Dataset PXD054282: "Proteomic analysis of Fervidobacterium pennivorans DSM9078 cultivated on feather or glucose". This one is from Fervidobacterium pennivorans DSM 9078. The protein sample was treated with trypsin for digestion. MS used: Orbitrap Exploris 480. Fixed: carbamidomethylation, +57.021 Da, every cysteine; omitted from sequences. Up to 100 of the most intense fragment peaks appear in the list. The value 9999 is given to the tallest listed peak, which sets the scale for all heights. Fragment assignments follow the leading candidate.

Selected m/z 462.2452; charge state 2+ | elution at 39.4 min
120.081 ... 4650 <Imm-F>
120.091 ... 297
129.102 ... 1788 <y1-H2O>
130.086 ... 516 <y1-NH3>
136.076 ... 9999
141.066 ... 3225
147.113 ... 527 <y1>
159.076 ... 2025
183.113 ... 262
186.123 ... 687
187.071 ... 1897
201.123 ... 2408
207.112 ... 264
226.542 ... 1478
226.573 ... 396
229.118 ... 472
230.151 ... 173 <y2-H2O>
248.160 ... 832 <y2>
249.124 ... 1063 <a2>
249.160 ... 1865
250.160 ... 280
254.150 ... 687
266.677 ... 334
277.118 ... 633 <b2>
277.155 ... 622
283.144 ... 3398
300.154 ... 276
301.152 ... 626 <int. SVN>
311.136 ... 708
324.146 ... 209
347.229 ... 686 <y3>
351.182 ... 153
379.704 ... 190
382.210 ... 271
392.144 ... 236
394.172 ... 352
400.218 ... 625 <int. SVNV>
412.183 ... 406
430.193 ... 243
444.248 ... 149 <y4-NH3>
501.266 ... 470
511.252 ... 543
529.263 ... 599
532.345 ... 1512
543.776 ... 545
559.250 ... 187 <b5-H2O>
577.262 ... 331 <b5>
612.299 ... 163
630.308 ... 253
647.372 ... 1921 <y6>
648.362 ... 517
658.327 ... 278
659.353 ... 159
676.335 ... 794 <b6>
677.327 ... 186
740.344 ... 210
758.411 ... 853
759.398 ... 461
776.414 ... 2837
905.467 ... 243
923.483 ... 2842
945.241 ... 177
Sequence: EFSVNVTK (fairly confident, 90%)
PTMs: none
Molecular formula: C41H66N10O14
Matched intensity: 25%
Taxon: Fervidobacterium pennivorans
Measured neutral mass: 922.476 Da
Probable co-eluting peptide: ADIYFEDGKVTK/3 at m/z 462.57, with 187.071 b2 | 300.154 b3 | 532.345 y5 | 776.414 y7 | 923.483 y8